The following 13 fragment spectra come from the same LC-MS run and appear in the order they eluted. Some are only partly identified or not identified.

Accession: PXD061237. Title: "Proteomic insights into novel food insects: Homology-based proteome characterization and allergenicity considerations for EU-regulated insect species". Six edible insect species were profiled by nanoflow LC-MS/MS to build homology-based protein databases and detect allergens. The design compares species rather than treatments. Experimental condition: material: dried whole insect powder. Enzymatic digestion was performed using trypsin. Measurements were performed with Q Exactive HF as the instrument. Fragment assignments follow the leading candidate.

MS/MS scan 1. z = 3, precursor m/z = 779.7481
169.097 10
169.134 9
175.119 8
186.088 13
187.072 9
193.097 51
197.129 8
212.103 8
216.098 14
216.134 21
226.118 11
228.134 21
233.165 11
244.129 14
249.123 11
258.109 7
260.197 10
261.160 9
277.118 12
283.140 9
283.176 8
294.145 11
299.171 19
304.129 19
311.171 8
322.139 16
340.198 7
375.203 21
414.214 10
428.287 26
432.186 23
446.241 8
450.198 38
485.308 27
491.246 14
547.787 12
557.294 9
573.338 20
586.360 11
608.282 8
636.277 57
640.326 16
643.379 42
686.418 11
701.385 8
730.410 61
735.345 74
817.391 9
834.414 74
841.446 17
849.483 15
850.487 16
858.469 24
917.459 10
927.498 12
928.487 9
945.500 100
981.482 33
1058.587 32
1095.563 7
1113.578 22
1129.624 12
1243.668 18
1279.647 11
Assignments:
mz,ion
169.097,PA internal
186.088,NA internal
193.097,a1+
216.098,SQ internal
226.118,GPA internal
228.134,IN internal
233.165,FI-CO internal
260.197,y2+
261.160,FI internal
294.145,a2+
299.171,INA internal
304.129,b2-H2O+
322.139,b2+
375.203,FIN internal
414.214,QWV internal
428.287,y4+
432.186,b3-H2O+
446.241,FINA internal
450.198,b3+
485.308,y5+
586.360,y6+
608.282,a4+
636.277,b4+
643.379,y7+
730.410,y8+
735.345,b5+
817.391,b6-NH3+
834.414,b6+
841.446,y9-NH3+
858.469,y9+
927.498,y10-H2O+
945.500,y10+
981.482,b7+
1058.587,y11+
1129.624,y12+
1243.668,y13+
1279.647,b10+
Matches: {"[+57.0215]-YTQWVVFINALSQSGTGPAIK": 0.75, "another sequence or form": 0.25}
Neutral mass: 2336.222 Da

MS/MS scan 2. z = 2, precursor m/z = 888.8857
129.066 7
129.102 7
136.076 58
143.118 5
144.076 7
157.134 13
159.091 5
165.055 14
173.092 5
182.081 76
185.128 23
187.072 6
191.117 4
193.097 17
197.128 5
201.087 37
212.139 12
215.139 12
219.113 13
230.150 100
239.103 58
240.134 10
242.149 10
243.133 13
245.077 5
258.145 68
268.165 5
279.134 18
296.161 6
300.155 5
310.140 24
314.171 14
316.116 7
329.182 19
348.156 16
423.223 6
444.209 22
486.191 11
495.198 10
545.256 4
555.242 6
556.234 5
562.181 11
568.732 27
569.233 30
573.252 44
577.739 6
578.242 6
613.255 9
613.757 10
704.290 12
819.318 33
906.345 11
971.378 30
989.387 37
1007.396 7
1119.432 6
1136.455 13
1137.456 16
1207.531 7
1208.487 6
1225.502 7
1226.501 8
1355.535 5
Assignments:
mz,ion
129.066,AG internal
136.076,immonium Y
157.134,LA-CO internal
173.092,AE-CO internal
182.081,y1+
185.128,LA internal
187.072,AD internal
191.117,FA-CO internal
201.087,AE internal
215.139,EL-CO internal
219.113,FA internal
230.150,a2+
239.103,y2+
240.134,b2-H2O+
242.149,LAG internal
243.133,EL internal
245.077,DE internal
258.145,b2+
296.161,AEL-H2O internal
300.155,LAD internal
310.140,y3+
314.171,AEL internal
316.116,ADE internal
329.182,b3+
348.156,FAE internal
423.223,y4+
444.209,b4+
545.256,a5+
555.242,b5-H2O+
573.252,b5+
704.290,b6+
819.318,b7+
906.345,b8+
989.387,b9-H2O+
1007.396,b9+
1136.455,b10-H2O+
1137.456,b10-H2O+ iso1
1225.502,b11+
1226.501,b11+ iso1
Matches: {"[+57.0215]-SLADEMDSTFAELAGY": 0.70, "another sequence or form": 0.30}
Neutral mass: 1775.757 Da

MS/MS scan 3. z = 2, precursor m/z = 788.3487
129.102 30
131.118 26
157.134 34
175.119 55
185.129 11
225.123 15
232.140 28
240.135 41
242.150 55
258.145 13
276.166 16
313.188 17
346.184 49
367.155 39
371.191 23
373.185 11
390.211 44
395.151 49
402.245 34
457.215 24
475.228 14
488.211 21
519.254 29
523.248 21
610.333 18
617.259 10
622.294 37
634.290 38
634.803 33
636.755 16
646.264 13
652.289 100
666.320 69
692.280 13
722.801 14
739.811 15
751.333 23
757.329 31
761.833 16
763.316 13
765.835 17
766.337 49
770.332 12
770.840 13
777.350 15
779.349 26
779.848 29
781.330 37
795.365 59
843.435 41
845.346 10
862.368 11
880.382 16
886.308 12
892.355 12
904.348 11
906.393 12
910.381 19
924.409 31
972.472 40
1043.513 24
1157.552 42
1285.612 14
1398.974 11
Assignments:
mz,ion
175.119,y1+
225.123,b2-NH3+
240.135,KE-H2O internal
242.150,b2+
258.145,KE internal
276.166,y2+
367.155,a3+
373.185,y3-NH3+
390.211,y3+
395.151,b3+
519.254,y4+
523.248,b4+
652.289,b5+
666.320,y5+
692.280,b11-H2O++
722.801,y11-H2O++
763.316,b6-H2O+
777.350,y6-H2O+
779.349,prec-H2O++
779.848,prec-H2O++ iso1
781.330,b6+
795.365,y6+
906.393,y7-H2O+
910.381,b7+
924.409,y7+
Matches: {"IQEKEEEFENTR, carrying an aluminium ion in place of three protons (+23.958 Da) at an undetermined site": 0.90}
Neutral mass: 1574.683 Da

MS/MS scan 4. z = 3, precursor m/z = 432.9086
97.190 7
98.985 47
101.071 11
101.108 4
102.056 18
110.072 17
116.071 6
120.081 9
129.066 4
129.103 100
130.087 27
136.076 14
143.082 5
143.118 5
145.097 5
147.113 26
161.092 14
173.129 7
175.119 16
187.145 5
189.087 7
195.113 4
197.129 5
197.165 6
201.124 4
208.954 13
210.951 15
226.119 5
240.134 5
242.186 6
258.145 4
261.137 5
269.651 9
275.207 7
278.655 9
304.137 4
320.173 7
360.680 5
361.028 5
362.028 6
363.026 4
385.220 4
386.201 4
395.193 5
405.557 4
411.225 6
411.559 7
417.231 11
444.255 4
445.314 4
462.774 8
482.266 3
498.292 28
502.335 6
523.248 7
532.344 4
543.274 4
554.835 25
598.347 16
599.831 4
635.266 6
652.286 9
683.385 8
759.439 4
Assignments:
mz,ion
101.071,immonium Q
101.108,a1+
102.056,immonium E
129.103,y1-H2O+
130.087,y1-NH3+
147.113,y1+
242.186,b2+
275.207,y2+
395.193,b3+
445.314,y4+
523.248,b4+
532.344,y5+
635.266,b5-NH3+
652.286,b5+
Matches: {"KLEQEISGLKK and an aluminium ion in place of three protons (+23.958 Da), position not fixed by the fragments": 0.90}
Neutral mass: 1295.704 Da

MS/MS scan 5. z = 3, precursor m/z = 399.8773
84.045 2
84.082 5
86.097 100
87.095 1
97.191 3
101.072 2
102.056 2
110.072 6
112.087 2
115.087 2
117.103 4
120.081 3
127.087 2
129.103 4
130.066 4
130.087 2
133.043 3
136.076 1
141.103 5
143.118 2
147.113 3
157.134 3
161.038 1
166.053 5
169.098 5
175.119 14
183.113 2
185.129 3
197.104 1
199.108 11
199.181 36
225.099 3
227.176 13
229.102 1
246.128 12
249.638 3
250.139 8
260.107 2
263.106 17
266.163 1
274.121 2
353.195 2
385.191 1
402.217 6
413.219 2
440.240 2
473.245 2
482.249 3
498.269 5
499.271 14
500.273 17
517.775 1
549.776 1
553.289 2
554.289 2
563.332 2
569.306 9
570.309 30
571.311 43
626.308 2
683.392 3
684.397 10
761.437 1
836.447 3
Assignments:
mz,ion
84.082,immonium K-NH3
86.097,immonium L/I
102.056,y1-CH4SO+
110.072,immonium H
133.043,immonium C(cam)
166.053,y1+
199.108,y2-CH4SO+
260.107,b2+
263.106,y2+
353.195,SHK internal
413.219,y7++
473.245,y4+
517.775,y9-CH4SO++
549.776,y9++
761.437,y7-CH4SO+
Matches: {"VC[+57.0215]ISHKPLPM[+15.9949]": 0.60, "another sequence or form": 0.40}
Neutral mass: 1196.610 Da

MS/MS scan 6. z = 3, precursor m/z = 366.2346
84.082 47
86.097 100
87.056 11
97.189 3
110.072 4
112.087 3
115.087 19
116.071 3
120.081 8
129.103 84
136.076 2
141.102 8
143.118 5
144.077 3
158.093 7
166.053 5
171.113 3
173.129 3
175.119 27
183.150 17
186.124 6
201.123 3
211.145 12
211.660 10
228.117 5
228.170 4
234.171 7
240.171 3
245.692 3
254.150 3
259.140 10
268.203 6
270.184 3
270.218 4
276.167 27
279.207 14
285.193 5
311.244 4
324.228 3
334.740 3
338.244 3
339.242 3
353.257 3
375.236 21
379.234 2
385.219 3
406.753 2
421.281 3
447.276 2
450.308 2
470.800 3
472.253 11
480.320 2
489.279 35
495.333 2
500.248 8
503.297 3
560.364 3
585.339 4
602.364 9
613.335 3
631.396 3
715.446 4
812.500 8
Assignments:
mz,ion
84.082,immonium K-NH3
86.097,immonium L/I
87.056,immonium N
112.087,immonium R-NH3
129.103,a1+
158.093,y1-NH3+
173.129,VT-CO internal
175.119,y1+
183.150,PL-CO internal
201.123,VT internal
211.145,PL internal
259.140,y2-NH3+
276.167,y2+
285.193,b2+
324.228,PLL internal
339.242,KPL internal
375.236,y3+
406.753,y7++
470.800,y8++
472.253,y4-NH3+
489.279,y4+
495.333,b4+
585.339,y5-NH3+
602.364,y5+
715.446,y6+
812.500,y7+
Matches: {"[+57.0215]-VKPLLNVTR": 0.85, "another sequence or form": 0.15}
Share of listed intensity explained: 72%; Neutral mass: 1095.682 Da

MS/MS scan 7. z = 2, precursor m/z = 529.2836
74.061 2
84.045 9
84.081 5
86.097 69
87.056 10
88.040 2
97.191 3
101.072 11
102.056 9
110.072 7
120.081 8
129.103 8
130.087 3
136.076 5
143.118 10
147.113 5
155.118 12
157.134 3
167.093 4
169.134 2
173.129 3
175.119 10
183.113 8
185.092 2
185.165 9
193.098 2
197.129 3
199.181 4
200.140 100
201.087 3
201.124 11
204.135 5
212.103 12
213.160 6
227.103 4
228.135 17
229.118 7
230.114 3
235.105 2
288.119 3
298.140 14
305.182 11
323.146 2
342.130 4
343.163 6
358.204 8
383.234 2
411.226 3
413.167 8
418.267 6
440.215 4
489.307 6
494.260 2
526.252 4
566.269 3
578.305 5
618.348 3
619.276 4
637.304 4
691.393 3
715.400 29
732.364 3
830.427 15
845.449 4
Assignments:
mz,ion
74.061,immonium T
84.045,immonium E-H2O
84.081,immonium K-NH3
86.097,immonium L/I
87.056,a1+
88.040,immonium D
102.056,immonium E
129.103,y1-H2O+
130.087,y1-NH3+
147.113,y1+
200.140,a2+
201.087,EA internal
201.124,LD-CO internal
204.135,y2+
227.103,PE internal
228.135,b2+
229.118,LD internal
298.140,PEA internal
305.182,y3+
342.130,DPE internal
343.163,b3+
358.204,y7++
411.226,PEAL internal
413.167,DPEA internal
418.267,y4+
440.215,b4+
489.307,y5+
618.348,y6+
715.400,y7+
830.427,y8+
Matches: {"[+57.0215]-GLDPEALTGK": 0.70, "another sequence or form": 0.30}
Neutral mass: 1056.553 Da

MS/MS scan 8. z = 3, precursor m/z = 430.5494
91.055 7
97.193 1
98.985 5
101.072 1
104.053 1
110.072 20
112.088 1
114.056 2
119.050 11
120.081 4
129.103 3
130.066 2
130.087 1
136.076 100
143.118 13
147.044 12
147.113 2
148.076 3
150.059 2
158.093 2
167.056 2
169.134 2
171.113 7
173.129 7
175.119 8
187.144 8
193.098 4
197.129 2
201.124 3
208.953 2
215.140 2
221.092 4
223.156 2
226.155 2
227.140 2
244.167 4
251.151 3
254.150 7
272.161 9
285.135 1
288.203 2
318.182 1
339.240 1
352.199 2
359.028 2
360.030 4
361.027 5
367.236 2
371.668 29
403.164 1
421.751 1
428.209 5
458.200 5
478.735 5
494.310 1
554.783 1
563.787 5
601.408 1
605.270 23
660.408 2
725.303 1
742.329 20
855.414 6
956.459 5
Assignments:
mz,ion
110.072,immonium H
112.088,immonium R-NH3
120.081,immonium F
136.076,immonium Y
143.118,GL-CO internal
158.093,y1-NH3+
171.113,GL internal
175.119,y1+
187.144,LT-CO internal
193.098,a2+
197.129,LT-H2O internal
215.140,LT internal
221.092,b2+
223.156,LH-CO internal
251.151,LH internal
254.150,GLT-H2O internal
272.161,GLT internal
285.135,HF internal
352.199,TLH internal
371.668,y6++
428.209,y7++
458.200,y4+
478.735,y8++
554.783,y10-H2O++
563.787,y10++
605.270,y5+
725.303,y6-NH3+
742.329,y6+
855.414,y7+
956.459,y8+
Matches: {"YGLTLHFD[-18.0106]GER": 0.70, "YGLTLHFDGE[-18.0106]R": 0.20}
The fragments leave the site open.
Neutral mass: 1288.626 Da

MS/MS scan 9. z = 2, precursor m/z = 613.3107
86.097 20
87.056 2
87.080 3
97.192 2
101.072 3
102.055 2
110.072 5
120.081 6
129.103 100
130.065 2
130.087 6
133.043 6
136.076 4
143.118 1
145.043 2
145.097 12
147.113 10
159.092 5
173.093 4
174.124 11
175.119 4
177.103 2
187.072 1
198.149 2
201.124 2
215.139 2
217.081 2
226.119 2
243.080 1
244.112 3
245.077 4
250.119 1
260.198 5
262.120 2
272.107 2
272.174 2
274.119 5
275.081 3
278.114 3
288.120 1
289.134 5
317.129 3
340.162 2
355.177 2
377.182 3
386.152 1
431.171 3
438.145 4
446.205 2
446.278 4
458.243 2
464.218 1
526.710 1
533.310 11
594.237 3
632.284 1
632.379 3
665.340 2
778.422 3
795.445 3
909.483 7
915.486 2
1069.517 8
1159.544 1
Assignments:
mz,ion
86.097,immonium L/I
87.056,immonium N
129.103,a1+
130.087,y1-NH3+
133.043,immonium C(cam)
136.076,immonium Y
147.113,y1+
159.092,immonium W
250.119,NY-CO internal
260.198,y2+
274.119,SW internal
275.081,C[+57.0215]N internal
278.114,NY internal
289.134,a2+
317.129,b2+
377.182,NYV internal
431.171,b3+
438.145,C[+57.0215]NY internal
446.278,y3+
464.218,NYVS internal
533.310,y4+
594.237,b4+
632.379,y5+
778.422,y6-NH3+
795.445,y6+
909.483,y7+
1069.517,y8+
Matches: {"[+57.0215]-VC[+57.0215]NYVSWIK": 0.90}
Share of listed intensity explained: 69%; Neutral mass: 1224.607 Da

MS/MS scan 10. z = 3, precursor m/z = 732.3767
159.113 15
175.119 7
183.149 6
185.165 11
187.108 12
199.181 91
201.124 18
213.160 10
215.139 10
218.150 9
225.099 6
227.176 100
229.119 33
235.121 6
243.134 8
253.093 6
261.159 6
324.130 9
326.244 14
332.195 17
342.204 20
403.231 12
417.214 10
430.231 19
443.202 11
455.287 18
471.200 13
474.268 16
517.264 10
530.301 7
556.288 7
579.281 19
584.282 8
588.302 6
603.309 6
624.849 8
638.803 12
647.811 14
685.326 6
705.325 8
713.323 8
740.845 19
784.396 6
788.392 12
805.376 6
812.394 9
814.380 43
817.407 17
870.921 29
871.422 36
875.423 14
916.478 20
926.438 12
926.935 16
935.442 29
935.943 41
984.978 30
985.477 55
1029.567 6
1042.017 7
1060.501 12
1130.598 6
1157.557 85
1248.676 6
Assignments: no ion series assigned
Matches: unknown
Neutral mass: 2194.108 Da

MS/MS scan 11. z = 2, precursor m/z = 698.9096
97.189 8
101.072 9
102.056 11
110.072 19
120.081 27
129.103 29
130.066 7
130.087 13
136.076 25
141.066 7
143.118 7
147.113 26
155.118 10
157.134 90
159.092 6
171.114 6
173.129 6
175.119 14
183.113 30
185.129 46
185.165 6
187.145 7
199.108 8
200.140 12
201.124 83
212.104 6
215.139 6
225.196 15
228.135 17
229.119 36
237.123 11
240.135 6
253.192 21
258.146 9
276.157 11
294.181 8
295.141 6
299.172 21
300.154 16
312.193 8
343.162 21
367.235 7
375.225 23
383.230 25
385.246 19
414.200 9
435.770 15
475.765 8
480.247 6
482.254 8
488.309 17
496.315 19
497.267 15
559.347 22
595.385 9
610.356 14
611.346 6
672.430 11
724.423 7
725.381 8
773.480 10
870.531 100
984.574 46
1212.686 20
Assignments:
mz,ion
102.056,immonium E
129.103,y1-H2O+
130.087,y1-NH3+
147.113,y1+
157.134,a2+
171.114,PT-CO internal
185.129,b2+
187.145,TL-CO internal
199.108,PT internal
200.140,LN-CO internal
201.124,LN[+0.9840]-CO internal
212.104,NP internal
215.139,TL internal
228.135,LN internal
229.119,LN[+0.9840] internal
258.146,y2-H2O+
276.157,y2+
294.181,PTL-H2O internal
300.154,b3+
312.193,PTL internal
343.162,N[+0.9840]LN internal
375.225,y3+
383.230,PTLA internal
435.770,y8++
488.309,y4+
496.315,PTLAI internal
559.347,y5+
595.385,PTLAIV internal
672.430,y6+
725.381,b7+
773.480,y7+
870.531,y8+
984.574,y9+
1212.686,y11+
Matches: {"ALN[+0.9840]LNPTLAIVEK": 0.95}
Share of listed intensity explained: 69%; Neutral mass: 1395.805 Da

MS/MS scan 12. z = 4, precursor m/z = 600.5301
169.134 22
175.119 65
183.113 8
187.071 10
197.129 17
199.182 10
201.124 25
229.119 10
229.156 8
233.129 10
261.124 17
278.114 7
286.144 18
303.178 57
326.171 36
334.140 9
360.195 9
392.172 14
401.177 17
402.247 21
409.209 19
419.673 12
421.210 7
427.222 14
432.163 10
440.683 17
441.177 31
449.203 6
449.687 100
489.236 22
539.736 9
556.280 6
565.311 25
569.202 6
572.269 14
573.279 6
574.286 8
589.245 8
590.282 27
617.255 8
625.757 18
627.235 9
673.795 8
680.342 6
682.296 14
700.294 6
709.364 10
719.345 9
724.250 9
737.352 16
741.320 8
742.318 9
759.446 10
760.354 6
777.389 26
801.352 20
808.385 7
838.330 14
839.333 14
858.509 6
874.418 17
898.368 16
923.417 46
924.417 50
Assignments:
mz,ion
169.134,PV-CO internal
175.119,y1+
187.071,AD internal
197.129,PV internal
201.124,VE-CO internal
229.119,VE internal
233.129,a2+
261.124,b2+
278.114,YN internal
303.178,y2+
326.171,PVE internal
334.140,FAD internal
360.195,b3+
392.172,y6-H2O++
401.177,y6++
402.247,y3+
427.222,PVET internal
449.203,ETFA internal
449.687,y7-NH3++
489.236,b4+
539.736,y8++
565.311,y4+
572.269,b5-H2O+
574.286,PVETF internal
590.282,b5+
625.757,y10++
627.235,PD[+23.9581]YVQ internal
682.296,y11++
719.345,b6-H2O+
737.352,b6+
801.352,y6+
808.385,b7+
898.368,y7-NH3+
923.417,b8+
924.417,b8+ iso1
Matches: {"YPVETFADLLGDYNPDYVQR + an aluminium ion in place of three protons (+23.958 Da) (site open)": 0.90}
Neutral mass: 2398.091 Da

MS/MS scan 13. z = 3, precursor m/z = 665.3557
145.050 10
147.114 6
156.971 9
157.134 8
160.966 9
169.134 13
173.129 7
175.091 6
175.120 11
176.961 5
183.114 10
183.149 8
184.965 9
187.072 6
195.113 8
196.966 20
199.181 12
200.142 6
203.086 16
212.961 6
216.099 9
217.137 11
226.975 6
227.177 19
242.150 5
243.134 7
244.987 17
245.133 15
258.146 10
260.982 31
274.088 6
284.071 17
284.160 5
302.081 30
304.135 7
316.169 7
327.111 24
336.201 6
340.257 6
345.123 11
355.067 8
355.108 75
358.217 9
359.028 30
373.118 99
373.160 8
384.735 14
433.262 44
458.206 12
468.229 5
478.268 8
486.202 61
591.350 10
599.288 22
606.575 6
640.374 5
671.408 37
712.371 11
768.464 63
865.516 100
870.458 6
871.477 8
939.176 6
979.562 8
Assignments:
mz,ion
147.114,y1+
175.091,MA-CO internal
195.113,PP internal
199.181,LL-CO internal
203.086,MA internal
216.099,TN internal
217.137,LM-CO internal
227.177,LL internal
242.150,LQ internal
245.133,LM internal
258.146,y2-NH3+
274.088,a3+
284.071,b3-H2O+
284.160,PSV internal
302.081,b3+
304.135,MAT internal
316.169,LMA internal
340.257,LLL internal
345.123,a4+
355.108,b4-H2O+
358.217,LLM internal
373.118,b4+
384.735,y7++
433.262,y8++
458.206,a5+
478.268,PPPSV internal
486.202,b5+
591.350,PPPSVL internal
599.288,b6+
671.408,y6+
712.371,b7+
768.464,y7+
865.516,y8+
979.562,y9+
Matches: {"C[+39.9949]ASALLLMATNPPPSVLQK": 0.70, "another sequence or form": 0.30}
Neutral mass: 1993.045 Da